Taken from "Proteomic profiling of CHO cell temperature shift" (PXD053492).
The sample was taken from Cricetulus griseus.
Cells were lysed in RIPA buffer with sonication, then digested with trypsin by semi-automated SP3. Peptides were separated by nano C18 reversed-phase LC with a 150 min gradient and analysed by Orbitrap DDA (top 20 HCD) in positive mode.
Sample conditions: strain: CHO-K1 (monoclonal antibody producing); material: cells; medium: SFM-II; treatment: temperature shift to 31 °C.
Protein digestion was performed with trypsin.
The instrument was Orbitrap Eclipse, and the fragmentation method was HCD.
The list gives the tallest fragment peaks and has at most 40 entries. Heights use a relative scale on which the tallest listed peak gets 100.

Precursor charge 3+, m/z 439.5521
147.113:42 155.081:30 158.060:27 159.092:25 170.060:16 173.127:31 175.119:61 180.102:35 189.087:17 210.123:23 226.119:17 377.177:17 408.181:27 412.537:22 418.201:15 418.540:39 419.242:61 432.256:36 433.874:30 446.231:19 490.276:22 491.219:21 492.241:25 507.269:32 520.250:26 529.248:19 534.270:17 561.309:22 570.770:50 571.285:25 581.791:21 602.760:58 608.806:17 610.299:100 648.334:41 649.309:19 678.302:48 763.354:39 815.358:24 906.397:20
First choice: PGAAEKDSELSGR, secure, 99%
Chemical formula: C53H89N17O22; Calculated mass: 1315.6368 Da; Precursor mass error: -1.8 ppm; Organism: Cricetulus griseus; Measured neutral mass: 1315.634 Da
What each peak is:
147.113 42 ?
155.081 30 b2
158.060 27 ?
159.092 25 ?
170.060 16 ?
173.127 31 ?
175.119 61 y1
180.102 35 ?
189.087 17 ?
210.123 23 ?
226.119 17 b3
377.177 17 ?
408.181 27 b5-H2O
412.537 22 ?
418.201 15 ?
418.540 39 ?
419.242 61 ?
432.256 36 y4
433.874 30 precursor-NH3+++
446.231 19 y8++
490.276 22 ?
491.219 21 ?
492.241 25 ?
507.269 32 ?
520.250 26 ?
529.248 19 ?
534.270 17 ?
561.309 22 y5
570.770 50 ?
571.285 25 ?
581.791 21 y11++
602.760 58 ?
608.806 17 ?
610.299 100 y12++
648.334 41 y6
649.309 19 ?
678.302 48 ?
763.354 39 y7
815.358 24 ?
906.397 20 ?